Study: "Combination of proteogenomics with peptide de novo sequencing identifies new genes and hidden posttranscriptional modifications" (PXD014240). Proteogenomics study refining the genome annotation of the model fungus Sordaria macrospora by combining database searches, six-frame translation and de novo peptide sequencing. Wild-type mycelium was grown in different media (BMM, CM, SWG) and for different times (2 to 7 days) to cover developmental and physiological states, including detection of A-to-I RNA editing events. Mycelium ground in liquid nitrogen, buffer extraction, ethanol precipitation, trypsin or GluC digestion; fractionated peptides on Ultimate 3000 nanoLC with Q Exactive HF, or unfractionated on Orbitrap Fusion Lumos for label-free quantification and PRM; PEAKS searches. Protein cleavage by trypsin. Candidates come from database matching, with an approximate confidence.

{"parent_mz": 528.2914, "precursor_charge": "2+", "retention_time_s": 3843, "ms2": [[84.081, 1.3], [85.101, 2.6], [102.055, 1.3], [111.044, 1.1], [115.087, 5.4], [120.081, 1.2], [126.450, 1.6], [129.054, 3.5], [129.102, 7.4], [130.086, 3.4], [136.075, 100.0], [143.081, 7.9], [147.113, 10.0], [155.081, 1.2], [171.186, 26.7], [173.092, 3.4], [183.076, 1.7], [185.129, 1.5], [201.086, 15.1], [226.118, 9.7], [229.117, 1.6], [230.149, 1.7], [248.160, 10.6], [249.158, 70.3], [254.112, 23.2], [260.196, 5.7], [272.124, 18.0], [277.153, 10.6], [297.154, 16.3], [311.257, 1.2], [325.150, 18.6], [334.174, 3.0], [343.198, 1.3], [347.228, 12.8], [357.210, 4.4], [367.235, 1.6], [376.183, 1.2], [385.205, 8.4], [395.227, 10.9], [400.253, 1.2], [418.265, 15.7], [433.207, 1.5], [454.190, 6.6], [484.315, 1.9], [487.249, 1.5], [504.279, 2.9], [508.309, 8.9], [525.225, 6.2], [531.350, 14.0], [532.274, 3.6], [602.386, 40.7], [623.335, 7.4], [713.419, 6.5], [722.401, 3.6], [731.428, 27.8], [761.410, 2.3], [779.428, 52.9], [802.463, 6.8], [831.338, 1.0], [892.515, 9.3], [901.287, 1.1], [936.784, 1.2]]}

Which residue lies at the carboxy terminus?
K, lysine.

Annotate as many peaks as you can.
[(147.11, "y1"), (260.20, "y2"), (347.23, "y3"), (418.27, "y4"), (531.35, "y5"), (602.39, "y6"), (731.43, "y7"), (802.46, "y8"), (183.08, "b2"), (254.11, "b3"), (325.15, "b4"), (454.19, "b5"), (525.23, "b6"), (129.10, "y1-H2O"), (130.09, "y1-NH3"), (400.25, "y4-H2O"), (713.42, "y7-H2O"), (357.21, "y7-H2O++"), (155.08, "a2"), (226.12, "a3"), (297.15, "a4"), (272.12, "int(AAE)"), (343.20, "int(ALAS)"), (385.21, "int(AEAL)"), (84.08, "K-NH3 immonium"), (102.06, "E immonium")]

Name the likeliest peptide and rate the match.
1. (pyro)-QAAAEALASLK 99%
Another precursor seems to contribute: YLGVDLFTK, 2+, precursor 528.29. Ions: y2 248.16, b2 277.15, b3 334.17, y3 395.23, y4 508.31, y5 623.34, y7 779.43, y8 892.52